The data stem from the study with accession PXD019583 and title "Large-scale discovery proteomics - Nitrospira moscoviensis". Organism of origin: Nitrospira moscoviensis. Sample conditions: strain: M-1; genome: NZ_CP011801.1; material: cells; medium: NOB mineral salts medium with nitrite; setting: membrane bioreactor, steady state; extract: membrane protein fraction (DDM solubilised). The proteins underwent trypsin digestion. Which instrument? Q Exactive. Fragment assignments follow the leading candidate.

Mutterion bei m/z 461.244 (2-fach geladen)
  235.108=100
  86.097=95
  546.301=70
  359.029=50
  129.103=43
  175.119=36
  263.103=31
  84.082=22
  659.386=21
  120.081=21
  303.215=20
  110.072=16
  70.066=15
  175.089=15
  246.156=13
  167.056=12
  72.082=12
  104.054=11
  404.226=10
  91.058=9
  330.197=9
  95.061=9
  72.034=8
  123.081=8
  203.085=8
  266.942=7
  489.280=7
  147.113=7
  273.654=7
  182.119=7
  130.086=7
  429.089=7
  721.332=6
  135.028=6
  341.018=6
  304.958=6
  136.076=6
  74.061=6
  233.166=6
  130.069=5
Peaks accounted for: 175.119 y1, 303.215 y2, 489.280 y4, 546.301 y5, 273.654 y5^2, 659.386 y6, 330.197 y6^2, 263.103 b2, 235.108 a2, 84.082 K-17 immonium, 86.097 L/I immonium, 120.081 F immonium
Best match: DFIGGEKR (confidence 0.99)
Mods: none; Calculated monoisotopic mass: 920.4716 Da; Share of listed intensity explained: 58%; Backbone bonds with an ion: 5 of 7; Protein match: Multifunctional fusion protein (rplJL, A0A0K2G9H7); Position in protein: 96-103; Protein's organism: Nitrospira moscoviensis; Measured neutral mass: 920.473 Da; Residues the ladder does not order: D1-F2, G5-E6